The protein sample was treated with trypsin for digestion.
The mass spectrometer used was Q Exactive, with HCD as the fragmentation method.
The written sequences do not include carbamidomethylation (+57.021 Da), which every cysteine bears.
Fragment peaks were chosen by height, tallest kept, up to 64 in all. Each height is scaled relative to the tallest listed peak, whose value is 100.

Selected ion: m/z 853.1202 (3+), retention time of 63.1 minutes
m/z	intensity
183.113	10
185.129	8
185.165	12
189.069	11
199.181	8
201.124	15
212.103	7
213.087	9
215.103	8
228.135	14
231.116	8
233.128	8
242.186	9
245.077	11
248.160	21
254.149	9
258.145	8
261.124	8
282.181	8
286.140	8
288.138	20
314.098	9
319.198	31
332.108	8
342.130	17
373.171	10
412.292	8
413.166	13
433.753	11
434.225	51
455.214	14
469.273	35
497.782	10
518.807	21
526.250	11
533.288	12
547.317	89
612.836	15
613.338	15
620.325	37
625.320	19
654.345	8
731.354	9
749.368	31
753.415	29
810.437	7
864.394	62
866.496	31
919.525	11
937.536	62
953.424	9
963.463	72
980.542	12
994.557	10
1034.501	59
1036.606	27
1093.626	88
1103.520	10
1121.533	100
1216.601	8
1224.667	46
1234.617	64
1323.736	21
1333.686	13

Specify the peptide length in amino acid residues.
25 residues long.

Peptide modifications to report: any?
Nope.

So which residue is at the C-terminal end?
That is lysine (K).

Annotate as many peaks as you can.
183.113,IS-H2O internal
185.129,IA internal
189.069,GM internal
201.124,IS internal
213.087,PD internal
215.103,VD internal
228.135,AVG internal
231.116,MV internal
242.186,LK internal
245.077,DE internal
248.160,y2
258.145,y5-H2O++
286.140,AVD internal
288.138,VGM internal
314.098,DES-H2O internal
319.198,y3
332.108,DES internal
342.130,PDE internal
373.171,SAVD internal
412.292,b4
433.753,b8++
434.225,y4
455.214,PDEI internal
469.273,b9++
518.807,b10++
526.250,PDEIA internal
533.288,y5
547.317,b11++
612.836,b12++
613.338,b12++ isotope
620.325,y6
625.320,PDEIAV internal
731.354,y7-H2O
749.368,y7
753.415,b7
864.394,y8
866.496,b8
919.525,b9-H2O
937.536,b9
963.463,y9
1034.501,y10
1036.606,b10
1093.626,b11
1103.520,y11-H2O
1121.533,y11
1216.601,y12-H2O
1224.667,b12
1234.617,y12
1323.736,b13
1333.686,y13

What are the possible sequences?
- LGLKPDEIAVGMVISAVDESVDATK | 99%

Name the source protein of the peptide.
HTH-type transcriptional regulator IscR (iscR, B6EGX4), residues 67 to 91.

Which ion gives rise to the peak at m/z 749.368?
m/z 749.368 is assigned as y7, that is, the last 7 residues (ESVDATK), charge 1+.

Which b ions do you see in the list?
b4, b7, b8, b9, b10, b11, b12 and b13.